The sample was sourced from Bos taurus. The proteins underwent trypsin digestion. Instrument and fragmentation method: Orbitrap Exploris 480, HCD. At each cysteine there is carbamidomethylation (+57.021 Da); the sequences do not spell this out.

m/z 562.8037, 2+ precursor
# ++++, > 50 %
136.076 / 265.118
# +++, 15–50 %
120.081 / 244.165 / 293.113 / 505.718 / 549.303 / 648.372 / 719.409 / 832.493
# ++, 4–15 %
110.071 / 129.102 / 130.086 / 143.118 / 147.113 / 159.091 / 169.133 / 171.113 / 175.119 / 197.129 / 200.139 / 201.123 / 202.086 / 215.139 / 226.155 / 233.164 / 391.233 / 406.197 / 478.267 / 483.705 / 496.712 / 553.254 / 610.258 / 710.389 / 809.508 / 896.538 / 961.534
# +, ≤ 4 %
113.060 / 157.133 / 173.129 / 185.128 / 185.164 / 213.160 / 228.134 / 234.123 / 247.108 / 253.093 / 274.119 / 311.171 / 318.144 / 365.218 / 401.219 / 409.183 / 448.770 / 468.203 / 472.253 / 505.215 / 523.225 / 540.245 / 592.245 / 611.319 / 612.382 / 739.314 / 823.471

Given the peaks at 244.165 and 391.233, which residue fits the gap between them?
A residue mass of 147.068, that of phenylalanine (F), matches the observed gap of 147.068.

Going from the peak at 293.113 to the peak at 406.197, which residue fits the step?
The residue mass of leucine or isoleucine (L/I) is 113.084, which matches the gap of 113.084.

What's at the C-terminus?
Lysine, symbol K.

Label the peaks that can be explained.
- y1, 147.113
- y2, 244.165
- y3, 391.233
- y4, 478.267
- y5, 549.303
- y6, 648.372
- y7, 719.409
- y8, 832.493
- y9, 961.534
- b2, 293.113
- b3, 406.197
- y1-H2O, 129.102
- y1-NH3, 130.086
- y2-H2O, 226.155
- a2, 265.118
- internal-AV-CO, 143.118
- internal-LA-CO, 157.133
- internal-AV, 171.113
- internal-LA, 185.128
- immonium F, 120.081
- immonium Y, 136.076

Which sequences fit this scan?
#1 YELAVASFPK (near certain)

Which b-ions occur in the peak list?
b2 and b3.

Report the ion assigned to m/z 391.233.
m/z 391.233 is y3: the last 3 residues (FPK), charge 1+.

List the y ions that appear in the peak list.
y1, y2, y3, y4, y5, y6, y7, y8 and y9.